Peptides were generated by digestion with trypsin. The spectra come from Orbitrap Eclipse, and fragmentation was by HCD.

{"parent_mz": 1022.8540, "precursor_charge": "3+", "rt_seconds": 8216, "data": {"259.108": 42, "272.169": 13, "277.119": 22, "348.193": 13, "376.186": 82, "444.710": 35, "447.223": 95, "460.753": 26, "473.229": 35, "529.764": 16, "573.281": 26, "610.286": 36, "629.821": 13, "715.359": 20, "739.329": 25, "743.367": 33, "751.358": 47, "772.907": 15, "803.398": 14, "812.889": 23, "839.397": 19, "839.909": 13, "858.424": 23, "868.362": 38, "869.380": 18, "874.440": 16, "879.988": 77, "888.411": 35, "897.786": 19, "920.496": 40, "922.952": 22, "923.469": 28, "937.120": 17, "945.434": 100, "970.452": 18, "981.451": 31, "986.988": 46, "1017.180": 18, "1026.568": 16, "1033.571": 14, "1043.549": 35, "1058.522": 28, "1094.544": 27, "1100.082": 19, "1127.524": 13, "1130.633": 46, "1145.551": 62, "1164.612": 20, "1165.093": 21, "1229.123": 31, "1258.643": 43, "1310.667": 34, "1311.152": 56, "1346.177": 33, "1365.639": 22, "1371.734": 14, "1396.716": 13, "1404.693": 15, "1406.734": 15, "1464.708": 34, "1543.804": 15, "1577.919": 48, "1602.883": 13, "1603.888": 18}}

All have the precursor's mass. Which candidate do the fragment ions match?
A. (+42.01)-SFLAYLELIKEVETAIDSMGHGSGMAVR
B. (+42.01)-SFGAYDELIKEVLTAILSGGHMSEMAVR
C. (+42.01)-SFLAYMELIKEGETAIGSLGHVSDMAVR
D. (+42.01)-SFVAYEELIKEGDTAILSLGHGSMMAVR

Answer: D

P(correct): 90%
Explained peaks:
259.108 b2-H2O
277.119 b2
348.193 a3
376.186 b3
444.710 y8^2
447.223 b4
473.229 y9^2
529.764 y10^2
573.281 y11^2
610.286 b5
629.821 y12^2
739.329 b6
751.358 y7
812.889 b14^2
839.397 b15-H2O^2
858.424 y17^2
868.362 b7
888.411 y8
897.786 y25^3
922.952 y18^2
945.434 y9
981.451 b8
986.988 y19^2
1017.180 precursor-NH3^3
1043.549 y20^2
1058.522 y10
1094.544 b9
1100.082 y21^2
1145.551 y11
1164.612 y22^2
1229.123 y23^2
1258.643 y12
1310.667 y24^2
1346.177 y25^2
1371.734 y13
1543.804 y15